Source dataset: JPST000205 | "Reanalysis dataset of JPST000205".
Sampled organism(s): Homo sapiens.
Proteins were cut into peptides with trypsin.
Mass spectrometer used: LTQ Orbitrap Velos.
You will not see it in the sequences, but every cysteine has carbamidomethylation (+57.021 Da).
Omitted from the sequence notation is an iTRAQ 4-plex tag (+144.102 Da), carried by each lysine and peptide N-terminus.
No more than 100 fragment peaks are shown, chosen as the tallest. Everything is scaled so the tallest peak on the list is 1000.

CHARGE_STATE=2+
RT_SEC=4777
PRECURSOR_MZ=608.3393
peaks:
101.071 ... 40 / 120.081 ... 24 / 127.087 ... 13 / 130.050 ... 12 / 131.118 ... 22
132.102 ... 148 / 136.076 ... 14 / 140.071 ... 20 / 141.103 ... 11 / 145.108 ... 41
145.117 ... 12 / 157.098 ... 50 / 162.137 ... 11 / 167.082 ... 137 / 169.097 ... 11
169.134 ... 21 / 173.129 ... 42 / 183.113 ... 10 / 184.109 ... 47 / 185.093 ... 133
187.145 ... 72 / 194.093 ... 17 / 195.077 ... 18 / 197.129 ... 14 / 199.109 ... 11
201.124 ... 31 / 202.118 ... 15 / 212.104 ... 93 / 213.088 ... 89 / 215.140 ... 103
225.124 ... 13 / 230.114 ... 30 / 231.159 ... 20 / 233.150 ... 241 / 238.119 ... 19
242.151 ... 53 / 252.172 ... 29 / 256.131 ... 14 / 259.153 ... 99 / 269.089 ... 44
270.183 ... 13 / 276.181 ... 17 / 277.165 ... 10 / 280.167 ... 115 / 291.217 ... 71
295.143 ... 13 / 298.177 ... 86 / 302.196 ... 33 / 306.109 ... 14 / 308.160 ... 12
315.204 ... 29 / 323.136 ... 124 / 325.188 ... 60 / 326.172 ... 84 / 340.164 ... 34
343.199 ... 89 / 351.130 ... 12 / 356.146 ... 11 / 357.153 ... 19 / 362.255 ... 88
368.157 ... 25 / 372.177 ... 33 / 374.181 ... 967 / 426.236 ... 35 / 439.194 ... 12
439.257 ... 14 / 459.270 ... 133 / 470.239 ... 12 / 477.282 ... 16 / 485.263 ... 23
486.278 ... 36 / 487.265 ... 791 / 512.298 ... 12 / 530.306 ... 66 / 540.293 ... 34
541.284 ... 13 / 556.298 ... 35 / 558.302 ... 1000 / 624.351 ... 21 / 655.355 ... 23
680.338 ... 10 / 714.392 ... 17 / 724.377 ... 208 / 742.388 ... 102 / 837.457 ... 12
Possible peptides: {"NDLAPSLQTL": "99%"}
Mods: only the fixed ones; Molecular formula: C50[13C]3H90N13[15N]O18; Calculated mass: 1214.6629 Da; Matched intensity: 78%; Backbone bonds with an ion: 8 of 9; Source protein: Isoform 2 of Acyl-coenzyme A thioesterase 11 (ACOT11, Q8WXI4-2); Residues: 585-594
Peaks accounted for: 132.102 is y1+, 233.150 is y2+, 259.153 is b1+, 374.181 is b2+, 487.265 is b3+, 558.302 is b4+, 655.355 is b5+, 742.388 is b6+, 215.140 is y2-H2O+, 343.199 is y3-H2O+, 357.153 is b2-NH3+, 470.239 is b3-NH3+, 540.293 is b4-H2O+, 724.377 is b6-H2O+, 837.457 is b7-H2O+, 231.159 is a1+, 459.270 is a3+, 530.306 is a4+, 714.392 is a6+, 141.103 is int(AP-CO), 157.098 is int(PS-CO), 167.082 is int(PS-H2O), 169.097 is int(AP), 173.129 is int(SL-CO), 183.113 is int(SL-H2O), 185.093 is int(PS), 201.124 is int(SL), 202.118 is int(QT-CO), 212.104 is int(QT-H2O), 230.114 is int(QT), 238.119 is int(APS-H2O), 242.151 is int(LQ), 256.131 is int(APS), 280.167 is int(PSL-H2O), 298.177 is int(PSL), 426.236 is int(PSLQ), 101.071 is imm. Q